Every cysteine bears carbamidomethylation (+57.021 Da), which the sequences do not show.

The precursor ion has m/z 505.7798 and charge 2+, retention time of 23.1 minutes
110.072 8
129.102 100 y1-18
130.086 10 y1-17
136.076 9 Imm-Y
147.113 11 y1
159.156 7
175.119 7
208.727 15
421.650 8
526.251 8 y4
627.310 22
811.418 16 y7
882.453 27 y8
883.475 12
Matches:
1) KAAITSYEK: high
Chemical formula: C45H75N11O15
Calculated monoisotopic mass: 1009.5444 Da
Explained intensity: 70%
Bonds covered: 4 of 8
Protein: High affinity immunoglobulin epsilon receptor subunit gamma (FCER1G, P30273)
Neutral mass: 1009.545 Da
Stretches of unproven order: A3-T5, S6-E8

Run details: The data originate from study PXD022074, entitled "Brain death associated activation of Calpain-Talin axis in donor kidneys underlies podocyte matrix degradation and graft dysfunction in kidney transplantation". The sample is from Homo sapiens. Sample details: run type: fraction series; material: kidney cortex biopsy, pooled; fraction: gel slice 24. Proteins were proteolysed with trypsin. Analysis was carried out on Q Exactive HF.